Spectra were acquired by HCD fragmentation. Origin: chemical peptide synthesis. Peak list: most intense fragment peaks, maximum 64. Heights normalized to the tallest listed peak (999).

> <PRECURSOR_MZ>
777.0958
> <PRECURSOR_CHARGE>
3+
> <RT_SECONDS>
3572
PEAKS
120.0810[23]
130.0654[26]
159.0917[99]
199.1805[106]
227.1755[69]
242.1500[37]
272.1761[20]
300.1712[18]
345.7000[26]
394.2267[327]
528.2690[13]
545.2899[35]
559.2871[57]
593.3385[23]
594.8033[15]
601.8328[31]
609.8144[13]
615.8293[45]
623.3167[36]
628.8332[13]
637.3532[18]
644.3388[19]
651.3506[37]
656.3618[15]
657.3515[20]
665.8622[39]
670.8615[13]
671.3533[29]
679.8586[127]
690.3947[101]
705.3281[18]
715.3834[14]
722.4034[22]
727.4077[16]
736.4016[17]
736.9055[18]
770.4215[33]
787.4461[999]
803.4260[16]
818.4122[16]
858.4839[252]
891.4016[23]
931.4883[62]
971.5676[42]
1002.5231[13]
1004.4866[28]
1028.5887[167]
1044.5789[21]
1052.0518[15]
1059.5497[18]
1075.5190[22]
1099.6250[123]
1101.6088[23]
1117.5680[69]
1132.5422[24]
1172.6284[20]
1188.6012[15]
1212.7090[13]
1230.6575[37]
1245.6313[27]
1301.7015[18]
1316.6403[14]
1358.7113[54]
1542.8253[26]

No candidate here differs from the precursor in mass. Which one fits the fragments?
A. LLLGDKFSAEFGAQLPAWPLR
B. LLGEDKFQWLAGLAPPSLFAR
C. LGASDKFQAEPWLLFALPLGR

Pick B, LLGEDKFQWLAGLAPPSLFAR. Matched b and y ions by option: 3 for A, 25 for B and 2 for C.

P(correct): 0.99
Fragment matches:
  593.34 y5+
  690.39 y6+
  345.70 y6++
  787.45 y7+
  394.23 y7++
  858.48 y8+
  971.57 y9+
  1028.59 y10+
  1099.63 y11+
  1212.71 y12+
  1052.05 y19++
  227.18 b2+
  528.27 b5+
  656.36 b6+
  803.43 b7+
  931.49 b8+
  1117.57 b9+
  559.29 b9++
  1230.66 b10+
  615.83 b10++
  651.35 b11++
  1358.71 b12+
  679.86 b12++
  736.40 b13++
  1542.83 b14+
  770.42 y7-NH3+
  199.18 a2+
  242.15 LAG internal
  272.18 WL-CO internal
  300.17 WL internal
  120.08 Imm-F
  159.09 Imm-W
  736.91 b13++ M+1